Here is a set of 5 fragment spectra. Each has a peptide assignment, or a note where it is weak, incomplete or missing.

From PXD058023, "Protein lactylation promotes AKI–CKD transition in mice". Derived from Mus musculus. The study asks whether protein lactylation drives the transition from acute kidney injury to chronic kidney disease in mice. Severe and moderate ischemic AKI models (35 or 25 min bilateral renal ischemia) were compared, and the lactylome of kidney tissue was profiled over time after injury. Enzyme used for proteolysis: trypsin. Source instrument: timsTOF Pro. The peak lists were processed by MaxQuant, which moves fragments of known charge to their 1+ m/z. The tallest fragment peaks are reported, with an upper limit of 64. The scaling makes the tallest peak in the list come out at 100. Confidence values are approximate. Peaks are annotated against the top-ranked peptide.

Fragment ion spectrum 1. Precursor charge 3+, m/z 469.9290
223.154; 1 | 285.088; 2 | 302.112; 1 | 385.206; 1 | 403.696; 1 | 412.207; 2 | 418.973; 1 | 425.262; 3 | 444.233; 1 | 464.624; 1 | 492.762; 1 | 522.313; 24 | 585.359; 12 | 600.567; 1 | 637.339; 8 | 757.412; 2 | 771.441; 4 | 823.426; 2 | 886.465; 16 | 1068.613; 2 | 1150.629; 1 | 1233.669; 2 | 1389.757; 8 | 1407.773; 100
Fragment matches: 403.696 is y6-NH3++, 412.207 is y6++, 425.262 is y3, 522.313 is y4, 585.359 is b4, 637.339 is y5, 771.441 is b5, 823.426 is y6, 886.465 is b6, 1233.669 is b9, 1407.773 is precursor
ID: K(+86.04)EKIWDPIHR (50%); else KEK(+86.04)IWDPIHR (40%)

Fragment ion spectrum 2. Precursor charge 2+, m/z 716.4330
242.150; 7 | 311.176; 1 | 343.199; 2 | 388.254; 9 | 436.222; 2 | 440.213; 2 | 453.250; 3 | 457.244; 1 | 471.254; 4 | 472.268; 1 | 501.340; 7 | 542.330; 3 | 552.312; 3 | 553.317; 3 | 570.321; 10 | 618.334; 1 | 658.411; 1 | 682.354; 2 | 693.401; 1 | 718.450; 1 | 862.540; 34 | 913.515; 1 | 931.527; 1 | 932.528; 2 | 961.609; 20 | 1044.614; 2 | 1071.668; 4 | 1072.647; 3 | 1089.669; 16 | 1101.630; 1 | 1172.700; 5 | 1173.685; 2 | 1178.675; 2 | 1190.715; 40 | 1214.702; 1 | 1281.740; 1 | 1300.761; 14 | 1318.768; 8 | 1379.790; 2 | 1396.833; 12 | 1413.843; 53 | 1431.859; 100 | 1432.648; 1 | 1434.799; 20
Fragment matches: 242.150 is b2, 343.199 is b3, 388.254 is y4, 453.250 is b4-H2O, 457.244 is QTQV internal, 471.254 is b4, 501.340 is y5, 542.330 is a5, 552.312 is b5-H2O, 570.321 is b5, 862.540 is y7, 913.515 is b7-H2O, 931.527 is b7, 961.609 is y8, 1044.614 is b8, 1072.647 is y9-NH3, 1089.669 is y9, 1101.630 is b9, 1172.700 is y10-H2O, 1173.685 is y10-NH3, 1190.715 is y10, 1214.702 is b10, 1300.761 is y11-H2O, 1318.768 is y11, 1431.859 is precursor
ID: LQTQVFK(+86.04)LGLAK (90%)
Modified residues: hydroxyisobutyrylation on K7
Matched intensity: 73%
Cleavages seen: 9 of 11
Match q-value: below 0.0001
Protein match: Small ribosomal subunit protein uS4 (Rps9, Q6ZWN5)

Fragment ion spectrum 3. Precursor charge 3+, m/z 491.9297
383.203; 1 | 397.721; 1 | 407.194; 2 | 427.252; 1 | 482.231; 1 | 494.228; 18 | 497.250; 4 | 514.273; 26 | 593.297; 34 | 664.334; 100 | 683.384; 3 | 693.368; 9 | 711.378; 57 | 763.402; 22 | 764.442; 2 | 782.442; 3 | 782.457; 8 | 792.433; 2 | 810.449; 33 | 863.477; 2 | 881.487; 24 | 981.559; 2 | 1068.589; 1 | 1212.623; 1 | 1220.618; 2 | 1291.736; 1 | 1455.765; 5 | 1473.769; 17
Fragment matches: 407.194 is y3, 494.228 is y4, 497.250 is b4, 593.297 is y5, 664.334 is y6, 683.384 is a5, 693.368 is b5-H2O, 711.378 is b5, 763.402 is y7, 782.457 is a6, 792.433 is b6-H2O, 810.449 is b6, 863.477 is b7-H2O, 881.487 is b7, 1220.618 is y10, 1473.769 is precursor
ID: RPQDK(+86.04)VAVSEMK (90%)
Modified residues: hydroxyisobutyrylation on K5
Matched intensity: 88%
Cleavages seen: 7 of 11
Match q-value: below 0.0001
Protein match: Cytoplasmic aconitate hydratase (Aco1, P28271)

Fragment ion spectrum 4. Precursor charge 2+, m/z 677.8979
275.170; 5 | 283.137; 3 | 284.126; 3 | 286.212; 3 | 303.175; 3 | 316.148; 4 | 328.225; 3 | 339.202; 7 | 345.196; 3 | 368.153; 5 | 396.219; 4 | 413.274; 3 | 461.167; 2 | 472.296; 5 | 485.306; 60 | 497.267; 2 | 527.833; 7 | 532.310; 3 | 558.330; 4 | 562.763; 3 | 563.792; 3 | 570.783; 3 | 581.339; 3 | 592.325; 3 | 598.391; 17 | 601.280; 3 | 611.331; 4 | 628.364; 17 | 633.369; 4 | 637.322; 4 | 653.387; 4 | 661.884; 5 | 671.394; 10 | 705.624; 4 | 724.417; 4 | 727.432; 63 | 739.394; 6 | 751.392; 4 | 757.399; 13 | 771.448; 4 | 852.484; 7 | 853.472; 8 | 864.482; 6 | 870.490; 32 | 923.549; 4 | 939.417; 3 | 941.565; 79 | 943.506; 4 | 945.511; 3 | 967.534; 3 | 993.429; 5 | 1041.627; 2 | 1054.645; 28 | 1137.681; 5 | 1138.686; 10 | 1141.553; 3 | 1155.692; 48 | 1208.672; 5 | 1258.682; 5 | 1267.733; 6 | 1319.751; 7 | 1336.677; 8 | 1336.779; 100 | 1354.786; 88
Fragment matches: 275.170 is y2, 283.137 is b3-H2O, 284.126 is b3-NH3, 339.202 is PLQ internal, 396.219 is b4-H2O, 485.306 is y4, 598.391 is y5, 628.364 is b5, 633.369 is y10-H2O++, 727.432 is y6, 739.394 is b6-H2O, 757.399 is b6, 852.484 is b7-H2O, 870.490 is b7, 923.549 is y7-H2O, 941.565 is y7, 967.534 is b8, 1054.645 is y8, 1137.681 is y9-H2O, 1155.692 is y9, 1354.786 is precursor
ID: AQTLK(+86.04)ELPLQK (90%)
Modified residues: hydroxyisobutyrylation on K5
Matched intensity: 63%
Cleavages seen: 8 of 10
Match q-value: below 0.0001
Protein match: Sorbin and SH3 domain-containing protein 1 (Sorbs1, Q62417)

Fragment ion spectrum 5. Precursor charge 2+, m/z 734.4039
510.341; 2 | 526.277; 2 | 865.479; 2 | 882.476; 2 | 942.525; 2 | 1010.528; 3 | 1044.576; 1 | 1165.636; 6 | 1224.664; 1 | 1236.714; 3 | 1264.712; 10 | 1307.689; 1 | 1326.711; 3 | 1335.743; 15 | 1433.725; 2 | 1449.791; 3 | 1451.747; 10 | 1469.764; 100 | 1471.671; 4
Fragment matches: 526.277 is b4, 942.525 is y8, 1165.636 is b9, 1236.714 is a10, 1264.712 is b10, 1335.743 is b11
ID: YKPHPQISK(+86.04)VAN (40%)